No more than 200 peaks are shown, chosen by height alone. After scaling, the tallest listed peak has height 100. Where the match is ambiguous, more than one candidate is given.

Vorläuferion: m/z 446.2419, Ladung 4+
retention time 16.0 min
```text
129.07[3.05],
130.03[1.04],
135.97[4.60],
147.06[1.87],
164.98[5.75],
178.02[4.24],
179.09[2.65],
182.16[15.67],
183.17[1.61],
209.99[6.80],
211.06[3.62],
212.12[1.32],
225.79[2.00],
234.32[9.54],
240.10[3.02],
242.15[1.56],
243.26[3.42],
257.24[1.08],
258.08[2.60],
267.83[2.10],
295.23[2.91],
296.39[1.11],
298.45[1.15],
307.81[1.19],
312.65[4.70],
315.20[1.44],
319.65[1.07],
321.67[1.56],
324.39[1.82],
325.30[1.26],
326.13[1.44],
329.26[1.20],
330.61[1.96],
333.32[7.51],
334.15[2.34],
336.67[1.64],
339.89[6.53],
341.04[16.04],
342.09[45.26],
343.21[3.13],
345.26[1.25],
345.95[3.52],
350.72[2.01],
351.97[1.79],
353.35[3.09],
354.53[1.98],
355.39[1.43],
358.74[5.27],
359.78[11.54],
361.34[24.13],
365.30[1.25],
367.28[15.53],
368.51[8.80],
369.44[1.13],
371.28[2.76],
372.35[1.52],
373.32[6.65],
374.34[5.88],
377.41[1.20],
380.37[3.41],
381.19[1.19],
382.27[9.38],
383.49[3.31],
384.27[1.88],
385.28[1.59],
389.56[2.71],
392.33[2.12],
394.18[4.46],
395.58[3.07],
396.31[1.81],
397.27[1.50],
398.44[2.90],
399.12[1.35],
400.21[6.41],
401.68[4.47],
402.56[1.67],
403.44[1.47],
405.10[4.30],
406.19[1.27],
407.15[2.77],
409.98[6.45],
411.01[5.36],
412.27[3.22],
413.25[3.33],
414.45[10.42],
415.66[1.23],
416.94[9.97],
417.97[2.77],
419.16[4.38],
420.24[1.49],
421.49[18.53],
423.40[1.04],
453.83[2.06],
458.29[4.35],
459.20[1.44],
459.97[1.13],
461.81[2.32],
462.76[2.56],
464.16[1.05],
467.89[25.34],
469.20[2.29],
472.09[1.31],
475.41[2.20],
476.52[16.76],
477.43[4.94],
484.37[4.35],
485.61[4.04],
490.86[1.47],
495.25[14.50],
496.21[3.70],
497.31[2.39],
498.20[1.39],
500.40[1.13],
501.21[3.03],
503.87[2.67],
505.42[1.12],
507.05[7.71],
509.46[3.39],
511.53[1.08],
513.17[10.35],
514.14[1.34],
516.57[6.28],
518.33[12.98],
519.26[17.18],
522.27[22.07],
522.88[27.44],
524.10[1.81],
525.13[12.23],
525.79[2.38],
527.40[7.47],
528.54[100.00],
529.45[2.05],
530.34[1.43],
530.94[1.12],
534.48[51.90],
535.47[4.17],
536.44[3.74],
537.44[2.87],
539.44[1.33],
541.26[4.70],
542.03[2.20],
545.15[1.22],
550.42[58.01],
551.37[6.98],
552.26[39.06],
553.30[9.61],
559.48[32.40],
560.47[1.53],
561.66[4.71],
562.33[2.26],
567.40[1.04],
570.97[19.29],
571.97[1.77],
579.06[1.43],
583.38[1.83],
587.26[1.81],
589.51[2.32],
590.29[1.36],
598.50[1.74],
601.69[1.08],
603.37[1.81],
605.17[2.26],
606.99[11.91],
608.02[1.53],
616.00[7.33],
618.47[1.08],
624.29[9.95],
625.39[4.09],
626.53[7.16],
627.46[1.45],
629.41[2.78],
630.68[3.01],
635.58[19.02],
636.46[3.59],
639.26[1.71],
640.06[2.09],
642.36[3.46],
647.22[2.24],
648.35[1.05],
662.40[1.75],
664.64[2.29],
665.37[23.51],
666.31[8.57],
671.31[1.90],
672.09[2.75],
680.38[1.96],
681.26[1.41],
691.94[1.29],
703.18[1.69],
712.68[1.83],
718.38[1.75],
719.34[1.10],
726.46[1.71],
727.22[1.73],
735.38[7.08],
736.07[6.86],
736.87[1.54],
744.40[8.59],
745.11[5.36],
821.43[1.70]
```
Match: ERNIEKISM[Oxidation]LEKIY
ID confidence: high
Modifications: oxidation on M9
Monoisotopic mass: 1780.9393 Da
Error: -0.5 ppm
Backbone bonds with an ion: 7 of 13
Protein match: Prothrombin (F2, P00734)
Location: 435-448
Taxon: Homo sapiens
Observed mass: 1780.938 Da
Assigned peaks: b9-H2O^2 at 550.42, b13^3 at 534.48, y4 at 552.26, b9^2 at 559.48, y5 at 665.37, y9^2 at 570.97, y10^2 at 635.58, y1 at 182.16, b4-H2O at 495.25, b10-H2O^2 at 606.99, b4 at 513.17, b5-H2O at 624.29, y4+i at 553.30, b12^2 at 744.40, y5+i at 666.31, b3 at 400.21, imm. Y at 135.97, b5-H2O+i at 625.39, b5 at 642.36, b4+i at 514.14

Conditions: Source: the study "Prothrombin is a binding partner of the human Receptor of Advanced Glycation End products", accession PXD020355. The sample analysed here came from Homo sapiens. Conditions of this sample: material: plasma; extract: pull-down eluate, SDS-PAGE gel band, trypsin and chymotrypsin in-gel digest; fraction: gel spot 28. Proteolysis was carried out with chymotrypsin. How were the spectra acquired? On LTQ Orbitrap, using CID. Fragment m/z values are accurate only to about 0.5.